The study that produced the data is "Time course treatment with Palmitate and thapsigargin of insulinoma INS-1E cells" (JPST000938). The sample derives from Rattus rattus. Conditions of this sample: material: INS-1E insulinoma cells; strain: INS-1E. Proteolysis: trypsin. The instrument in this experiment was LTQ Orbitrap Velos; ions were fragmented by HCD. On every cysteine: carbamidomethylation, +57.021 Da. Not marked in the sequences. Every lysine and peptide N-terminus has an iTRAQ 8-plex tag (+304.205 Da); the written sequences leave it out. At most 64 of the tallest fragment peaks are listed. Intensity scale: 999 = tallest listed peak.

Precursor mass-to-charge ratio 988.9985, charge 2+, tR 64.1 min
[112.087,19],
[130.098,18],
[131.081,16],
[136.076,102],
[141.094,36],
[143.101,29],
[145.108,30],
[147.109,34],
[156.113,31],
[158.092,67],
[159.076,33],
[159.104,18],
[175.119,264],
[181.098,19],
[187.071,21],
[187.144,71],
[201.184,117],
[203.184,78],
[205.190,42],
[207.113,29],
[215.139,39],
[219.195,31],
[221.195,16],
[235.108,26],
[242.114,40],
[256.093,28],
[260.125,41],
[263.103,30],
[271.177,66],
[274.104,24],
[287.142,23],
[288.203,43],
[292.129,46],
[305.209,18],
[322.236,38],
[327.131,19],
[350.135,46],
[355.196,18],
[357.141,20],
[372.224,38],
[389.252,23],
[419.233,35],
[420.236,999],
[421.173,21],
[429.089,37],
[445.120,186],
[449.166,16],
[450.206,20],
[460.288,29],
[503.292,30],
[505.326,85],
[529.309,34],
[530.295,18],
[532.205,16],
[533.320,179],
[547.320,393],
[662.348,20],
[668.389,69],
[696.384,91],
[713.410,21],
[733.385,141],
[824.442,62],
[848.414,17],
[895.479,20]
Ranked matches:
1. DLYQASFDADSATLR - 99%
Modified residues: only the fixed ones
Formula: C79[13C]7H133N22[15N]O30
Error: +1.5 ppm
Protein match: Integrator complex subunit 7 (Ints7, A0ABK0LTG8)
Measured neutral mass: 1975.982 Da
Assigned peaks:
[112.087,19] = imm R-NH3,
[130.098,18] = unassigned,
[131.081,16] = int(AS-CO),
[136.076,102] = imm Y,
[141.094,36] = unassigned,
[143.101,29] = unassigned,
[145.108,30] = unassigned,
[147.109,34] = unassigned,
[156.113,31] = unassigned,
[158.092,67] = y1-NH3,
[159.076,33] = int(AS),
[159.104,18] = unassigned,
[175.119,264] = y1,
[181.098,19] = unassigned,
[187.071,21] = int(DA),
[187.144,71] = int(TL-CO),
[201.184,117] = unassigned,
[203.184,78] = unassigned,
[205.190,42] = unassigned,
[207.113,29] = int(SF-CO),
[215.139,39] = int(TL),
[219.195,31] = unassigned,
[221.195,16] = unassigned,
[235.108,26] = int(SF),
[242.114,40] = int(SAT-H2O),
[256.093,28] = int(ADS-H2O),
[260.125,41] = int(SAT),
[263.103,30] = int(FD),
[271.177,66] = y2-NH3,
[274.104,24] = int(ADS),
[287.142,23] = unassigned,
[288.203,43] = y2,
[292.129,46] = int(YQ),
[305.209,18] = whole tag,
[322.236,38] = unassigned,
[327.131,19] = unassigned,
[350.135,46] = int(SFD),
[355.196,18] = unassigned,
[357.141,20] = unassigned,
[372.224,38] = y3-NH3,
[389.252,23] = y3,
[419.233,35] = unassigned,
[420.236,999] = b1,
[421.173,21] = int(ASFD),
[429.089,37] = unassigned,
[445.120,186] = unassigned,
[449.166,16] = int(FDAD),
[450.206,20] = int(YQAS),
[460.288,29] = y4,
[503.292,30] = unassigned,
[505.326,85] = a2,
[529.309,34] = y5-H2O,
[530.295,18] = y5-NH3,
[532.205,16] = unassigned,
[533.320,179] = b2,
[547.320,393] = y5,
[662.348,20] = y6,
[668.389,69] = a3,
[696.384,91] = b3,
[713.410,21] = unassigned,
[733.385,141] = y7,
[824.442,62] = b4,
[848.414,17] = y8,
[895.479,20] = b5